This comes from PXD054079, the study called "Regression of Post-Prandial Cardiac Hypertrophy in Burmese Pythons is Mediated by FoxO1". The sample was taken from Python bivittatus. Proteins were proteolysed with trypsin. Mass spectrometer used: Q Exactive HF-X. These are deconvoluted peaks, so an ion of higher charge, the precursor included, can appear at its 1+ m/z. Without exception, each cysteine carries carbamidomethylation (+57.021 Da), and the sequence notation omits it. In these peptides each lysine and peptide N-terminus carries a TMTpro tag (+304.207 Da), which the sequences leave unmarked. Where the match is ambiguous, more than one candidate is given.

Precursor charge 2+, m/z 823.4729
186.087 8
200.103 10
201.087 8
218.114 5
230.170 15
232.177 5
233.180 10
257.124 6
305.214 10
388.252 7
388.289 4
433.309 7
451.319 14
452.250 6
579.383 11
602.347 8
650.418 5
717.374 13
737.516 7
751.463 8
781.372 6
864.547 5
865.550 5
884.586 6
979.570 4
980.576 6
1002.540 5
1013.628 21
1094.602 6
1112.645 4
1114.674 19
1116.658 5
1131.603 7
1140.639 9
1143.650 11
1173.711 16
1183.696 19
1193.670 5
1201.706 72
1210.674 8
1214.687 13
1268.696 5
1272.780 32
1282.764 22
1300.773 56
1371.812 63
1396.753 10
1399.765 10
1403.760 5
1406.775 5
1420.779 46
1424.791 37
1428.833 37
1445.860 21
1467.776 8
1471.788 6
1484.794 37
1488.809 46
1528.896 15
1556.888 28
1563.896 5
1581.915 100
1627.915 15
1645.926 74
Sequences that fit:
* KFETSVAGQA | very strong
Modified residues: only the fixed ones; Mass error: -1.2 ppm; Cleavages seen: 9 of 9; Organism: Python bivittatus; Residues the ladder does not order: none
Fragment matches: 200.103 (y2-H2O) | 201.087 (y2-NH3) | 218.114 (y2) | 257.124 (y3-H2O) | 305.214 (tag ion) | 737.516 (b1) | 884.586 (b2) | 1013.628 (b3) | 1114.674 (b4) | 1173.711 (a5) | 1183.696 (b5-H2O) | 1201.706 (b5) | 1272.780 (a6) | 1282.764 (b6-H2O) | 1300.773 (b6) | 1371.812 (b7) | 1428.833 (b8) | 1528.896 (a9) | 1556.888 (b9)